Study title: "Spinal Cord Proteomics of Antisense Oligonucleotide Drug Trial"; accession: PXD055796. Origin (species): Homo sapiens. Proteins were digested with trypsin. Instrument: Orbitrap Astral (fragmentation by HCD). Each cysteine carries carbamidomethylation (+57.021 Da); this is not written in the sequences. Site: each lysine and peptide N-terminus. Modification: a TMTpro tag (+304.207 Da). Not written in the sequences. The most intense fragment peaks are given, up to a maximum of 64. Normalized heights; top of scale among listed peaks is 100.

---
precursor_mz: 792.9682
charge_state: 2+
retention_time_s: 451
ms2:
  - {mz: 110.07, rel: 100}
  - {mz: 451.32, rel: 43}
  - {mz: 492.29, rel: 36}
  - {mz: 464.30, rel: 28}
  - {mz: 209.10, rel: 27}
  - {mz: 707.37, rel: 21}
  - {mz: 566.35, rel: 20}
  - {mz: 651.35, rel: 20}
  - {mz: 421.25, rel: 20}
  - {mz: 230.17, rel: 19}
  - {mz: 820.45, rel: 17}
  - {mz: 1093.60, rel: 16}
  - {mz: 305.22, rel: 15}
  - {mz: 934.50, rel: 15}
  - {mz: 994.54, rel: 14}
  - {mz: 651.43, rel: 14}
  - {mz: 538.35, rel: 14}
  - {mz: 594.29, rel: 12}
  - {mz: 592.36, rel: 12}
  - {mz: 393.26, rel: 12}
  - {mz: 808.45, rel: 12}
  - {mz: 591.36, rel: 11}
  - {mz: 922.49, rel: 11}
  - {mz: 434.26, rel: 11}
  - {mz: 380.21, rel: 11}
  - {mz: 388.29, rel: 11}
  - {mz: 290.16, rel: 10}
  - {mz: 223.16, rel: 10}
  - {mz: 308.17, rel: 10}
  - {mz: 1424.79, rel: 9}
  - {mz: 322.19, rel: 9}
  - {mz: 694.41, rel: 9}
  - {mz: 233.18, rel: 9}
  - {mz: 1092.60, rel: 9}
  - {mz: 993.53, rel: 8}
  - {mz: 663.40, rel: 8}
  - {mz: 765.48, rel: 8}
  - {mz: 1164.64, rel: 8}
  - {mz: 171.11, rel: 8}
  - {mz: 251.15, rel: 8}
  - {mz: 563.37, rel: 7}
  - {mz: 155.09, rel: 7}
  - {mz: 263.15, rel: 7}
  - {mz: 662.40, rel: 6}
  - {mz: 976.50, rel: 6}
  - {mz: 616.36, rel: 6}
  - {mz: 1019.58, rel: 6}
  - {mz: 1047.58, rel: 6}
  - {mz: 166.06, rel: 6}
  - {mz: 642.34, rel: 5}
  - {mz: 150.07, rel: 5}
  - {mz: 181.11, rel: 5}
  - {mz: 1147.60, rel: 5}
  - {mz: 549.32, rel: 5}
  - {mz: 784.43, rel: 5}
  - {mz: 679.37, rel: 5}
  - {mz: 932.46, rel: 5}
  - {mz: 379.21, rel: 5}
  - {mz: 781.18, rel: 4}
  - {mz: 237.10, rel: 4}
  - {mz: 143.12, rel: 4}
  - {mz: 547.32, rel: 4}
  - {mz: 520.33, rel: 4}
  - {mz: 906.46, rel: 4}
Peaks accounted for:
  451.32 y1
  538.35 y2
  651.43 y3
  765.48 y4
  434.26 b1
  594.29 b2
  707.37 b3
  820.45 b4
  934.50 b5
  1047.58 b6
  679.37 a3
  305.22 whole tag
Top candidate: ECLINISK (very strong)
Chemical formula: C57[13C]14H123N13[15N]4O20S
Calculated mass: 1583.9202 Da
Error: +1.0 ppm
Explained intensity: 23%
Bonds covered: 7 of 7
From protein: Neurofibromin (NF1, P21359)
Position in protein: 41-48
Protein's organism: Homo sapiens
Observed mass: 1583.922 Da
Order not shown by the fragments: none